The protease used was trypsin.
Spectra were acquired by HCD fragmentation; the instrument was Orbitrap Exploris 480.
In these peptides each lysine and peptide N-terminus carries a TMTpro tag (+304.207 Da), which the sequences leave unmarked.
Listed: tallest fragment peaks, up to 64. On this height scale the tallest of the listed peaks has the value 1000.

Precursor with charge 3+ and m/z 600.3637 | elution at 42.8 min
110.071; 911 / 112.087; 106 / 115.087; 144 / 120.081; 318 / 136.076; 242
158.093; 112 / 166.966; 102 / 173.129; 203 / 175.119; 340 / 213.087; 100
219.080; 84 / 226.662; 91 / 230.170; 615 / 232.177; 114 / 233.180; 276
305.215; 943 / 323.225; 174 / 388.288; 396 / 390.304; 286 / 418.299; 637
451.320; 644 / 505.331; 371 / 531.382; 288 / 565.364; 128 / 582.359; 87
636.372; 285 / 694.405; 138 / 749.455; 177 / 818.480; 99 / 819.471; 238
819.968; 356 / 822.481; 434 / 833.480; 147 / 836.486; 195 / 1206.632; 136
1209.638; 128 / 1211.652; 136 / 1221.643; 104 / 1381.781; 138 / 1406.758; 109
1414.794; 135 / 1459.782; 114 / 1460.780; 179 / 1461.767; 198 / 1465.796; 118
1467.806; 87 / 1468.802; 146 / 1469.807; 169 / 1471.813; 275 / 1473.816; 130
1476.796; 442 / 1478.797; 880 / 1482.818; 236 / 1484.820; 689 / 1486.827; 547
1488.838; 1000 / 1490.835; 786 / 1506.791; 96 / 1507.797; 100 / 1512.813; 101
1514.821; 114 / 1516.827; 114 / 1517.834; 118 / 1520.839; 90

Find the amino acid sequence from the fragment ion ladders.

Precursor at m/z 600.3637 and 3+, hence neutral mass 1798.069 Da.

y series, read from the C-terminus, beginning at water plus a proton (19.018):
y1 451.320: +432.302 = K(+304.21)
y2 565.364: +114.044 = N
y3 694.405: +129.041 = E
y(n) 1381.781: +687.376 = a gap, not read here
MH+ exceeds the last y ion by 417.30, corresponding to L/I with the terminal +304.21

b series, N-terminal residue first, counted from a proton (1.007):
b1 418.299: +417.292 = L/I with the terminal +304.21
b2 505.331: +87.032 = S
b3 636.372: +131.041 = M
b4 749.455: +113.083 = L/I
b5 836.486: +87.031 = S

Between the cleavages of b 836.486 and y 694.405, by the precursor mass: 269.19 = a gap that may be L/I + R (this step gives no order)

Reading, N- to C-terminus: LSMLS<gap 269.19>ENK (unresolved stretches are given as masses). Mass does not tell L from I, so L stands for either.

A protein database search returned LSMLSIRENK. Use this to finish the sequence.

IR weighs 269.185, for the gap of 269.19.
The whole peptide comes to 1798.063 Da, against 1798.069 measured.

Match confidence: 99%
Assigned peaks: 451.320 y1; 565.364 y2; 694.405 y3; 582.359 y7++; 1381.781 y9; 418.299 b1; 505.331 b2; 636.372 b3; 749.455 b4; 836.486 b5; 833.480 y4-NH3; 818.480 b5-H2O; 390.304 a1; 112.087 immonium R-NH3; 305.215 whole tag